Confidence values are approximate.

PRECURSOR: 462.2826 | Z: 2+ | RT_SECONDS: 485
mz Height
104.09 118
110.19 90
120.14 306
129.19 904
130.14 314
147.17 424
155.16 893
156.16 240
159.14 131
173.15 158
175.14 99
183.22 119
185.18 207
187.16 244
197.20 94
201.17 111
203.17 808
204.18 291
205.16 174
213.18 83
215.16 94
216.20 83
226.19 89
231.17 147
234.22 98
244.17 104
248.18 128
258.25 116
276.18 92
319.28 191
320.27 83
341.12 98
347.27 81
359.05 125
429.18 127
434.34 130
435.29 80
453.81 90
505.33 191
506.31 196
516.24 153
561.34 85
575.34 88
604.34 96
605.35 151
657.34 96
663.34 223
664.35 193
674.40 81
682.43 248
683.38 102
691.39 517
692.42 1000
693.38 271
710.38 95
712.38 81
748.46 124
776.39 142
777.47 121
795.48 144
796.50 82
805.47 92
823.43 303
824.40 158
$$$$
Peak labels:
mz,ion
129.19,y1-H2O
147.17,y1
234.22,y2
347.27,y3
506.31,b4
682.43,y6
683.38,y6 M+1
795.48,y7
796.50,y7 M+1
Top candidate: KITYALSK 90%
Chemical formula: C43H74N10O12; Mass error: +2.0 ppm; Backbone bonds with an ion: 6 of 7; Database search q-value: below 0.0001; From protein: GDP-mannose 4,6-dehydratase (gmd, A9A1S9); Protein positions: 191-198; Taxon: Nitrosopumilus maritimus; Measured neutral mass: 922.551 Da

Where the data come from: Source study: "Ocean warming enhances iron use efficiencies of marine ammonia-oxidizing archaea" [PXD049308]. The specimen is from Nitrosopumilus maritimus SCM1. Experimental condition: strain: SCM1; material: whole cells; medium: trace metal clean medium with 1 mM ammonia. Proteins were proteolysed with trypsin. Which instrument? Orbitrap Fusion. Fragments were measured at unit resolution, so match them within 0.5 m/z.